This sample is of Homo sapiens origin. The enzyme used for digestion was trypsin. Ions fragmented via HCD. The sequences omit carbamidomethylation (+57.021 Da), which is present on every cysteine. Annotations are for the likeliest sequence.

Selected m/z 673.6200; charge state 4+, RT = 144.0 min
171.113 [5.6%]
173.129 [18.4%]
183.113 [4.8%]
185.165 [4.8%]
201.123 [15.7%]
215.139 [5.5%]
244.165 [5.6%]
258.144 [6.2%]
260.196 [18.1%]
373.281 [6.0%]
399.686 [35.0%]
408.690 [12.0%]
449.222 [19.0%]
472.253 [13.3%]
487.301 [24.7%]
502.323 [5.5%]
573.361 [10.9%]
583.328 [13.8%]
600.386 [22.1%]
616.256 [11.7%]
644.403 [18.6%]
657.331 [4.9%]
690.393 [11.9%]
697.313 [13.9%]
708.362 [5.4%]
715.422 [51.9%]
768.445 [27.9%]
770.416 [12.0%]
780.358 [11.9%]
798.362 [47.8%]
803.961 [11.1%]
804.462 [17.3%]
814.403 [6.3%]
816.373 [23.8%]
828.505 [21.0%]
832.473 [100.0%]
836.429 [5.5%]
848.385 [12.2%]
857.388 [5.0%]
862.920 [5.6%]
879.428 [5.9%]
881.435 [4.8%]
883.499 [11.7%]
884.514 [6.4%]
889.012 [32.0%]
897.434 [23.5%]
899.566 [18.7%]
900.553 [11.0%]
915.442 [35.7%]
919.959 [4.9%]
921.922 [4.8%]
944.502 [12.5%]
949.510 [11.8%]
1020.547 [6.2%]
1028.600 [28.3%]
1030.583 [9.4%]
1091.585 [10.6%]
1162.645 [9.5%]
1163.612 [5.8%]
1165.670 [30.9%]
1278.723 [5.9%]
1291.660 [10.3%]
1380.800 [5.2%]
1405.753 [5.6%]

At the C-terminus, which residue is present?
K = lysine.

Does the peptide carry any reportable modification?
Yes, namely acetylation on the N-terminus.

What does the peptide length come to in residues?
26 amino acid residues.

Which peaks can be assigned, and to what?
| m/z | ion |
|---|---|
| 171.113 | internal IG |
| 173.129 | internal VT-28 |
| 183.113 | internal VT-18 |
| 201.123 | internal VT |
| 215.139 | internal TL |
| 258.144 | b2 |
| 260.196 | y2 |
| 373.281 | y3 |
| 399.686 | b7-18^2+ |
| 408.690 | b7^2+ |
| 449.222 | b8-18^2+ |
| 502.323 | y4 |
| 573.361 | y5 |
| 583.328 | y11^2+ |
| 616.256 | b5 |
| 644.403 | y6 |
| 690.393 | y13^2+ |
| 697.313 | b6-18 |
| 768.445 | y15^2+ |
| 798.362 | b7-18 |
| 803.961 | y16^2+ |
| 804.462 | y16^2+ isotope |
| 816.373 | b7 |
| 832.473 | y17^2+ |
| 889.012 | y18^2+ |
| 897.434 | b8-18 |
| 899.566 | y9 |
| 915.442 | b8 |
| 1028.600 | y10 |
| 1165.670 | y11 |
| 1278.723 | y12 |

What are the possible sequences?
[Acetyl]-SKDDQVTVIGAGVTLHEALAAAELLK [0.99]

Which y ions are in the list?
y2, y3, y4, y5, y6, y9, y10, y11, y12, y13, y15, y16, y17 and y18.

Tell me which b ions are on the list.
b2, b5, b7 and b8.

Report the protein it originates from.
Transketolase (TKT, P29401), residues 498 to 523.